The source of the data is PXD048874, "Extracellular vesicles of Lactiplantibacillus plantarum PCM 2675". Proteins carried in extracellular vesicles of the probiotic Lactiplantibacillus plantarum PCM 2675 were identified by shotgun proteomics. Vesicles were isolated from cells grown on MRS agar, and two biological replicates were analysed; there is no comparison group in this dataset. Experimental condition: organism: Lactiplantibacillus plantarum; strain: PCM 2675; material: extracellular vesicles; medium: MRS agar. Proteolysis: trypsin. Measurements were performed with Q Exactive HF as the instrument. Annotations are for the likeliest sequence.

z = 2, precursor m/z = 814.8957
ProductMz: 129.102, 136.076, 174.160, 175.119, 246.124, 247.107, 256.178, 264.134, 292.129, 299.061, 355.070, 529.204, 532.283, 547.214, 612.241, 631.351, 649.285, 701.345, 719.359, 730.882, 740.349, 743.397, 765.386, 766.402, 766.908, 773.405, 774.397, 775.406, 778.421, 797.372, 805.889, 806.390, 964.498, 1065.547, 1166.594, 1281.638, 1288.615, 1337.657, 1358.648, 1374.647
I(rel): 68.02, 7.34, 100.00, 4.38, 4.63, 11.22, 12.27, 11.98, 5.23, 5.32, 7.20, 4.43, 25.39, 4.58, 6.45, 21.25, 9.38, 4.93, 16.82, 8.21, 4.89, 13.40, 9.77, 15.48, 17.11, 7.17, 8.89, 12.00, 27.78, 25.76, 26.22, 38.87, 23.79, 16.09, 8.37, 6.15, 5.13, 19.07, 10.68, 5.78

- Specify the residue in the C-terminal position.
  Arginine [R].

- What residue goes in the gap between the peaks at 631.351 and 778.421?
  The residue matching the gap of 147.070 is phenylalanine (F), residue mass 147.068.

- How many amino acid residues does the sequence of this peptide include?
  Length: 13 residues.

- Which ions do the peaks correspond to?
  y1 +R (175.119) | y4 +TQQ (532.283) | y5 +V (631.351) | y6 +F (778.421) | y7 +W (964.498) | y8 +T (1065.547) | y9 +T (1166.594) | y11 +GN (1337.657) | b2 +QY (292.129) | b5-NH3 (547.214) | a2 (264.134) | prec-H2O++ (805.889) | imm Y (136.076) | prec-H2O++ isotope (806.390)

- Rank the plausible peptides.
  QYGNTTWFVTQQR
Assignment confidence: 0.99

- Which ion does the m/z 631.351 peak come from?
  Ion y5 is the peak at m/z 631.351: the last 5 residues (VTQQR), charge 1+.

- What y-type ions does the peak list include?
  y1, y4, y5, y6, y7, y8, y9 and y11.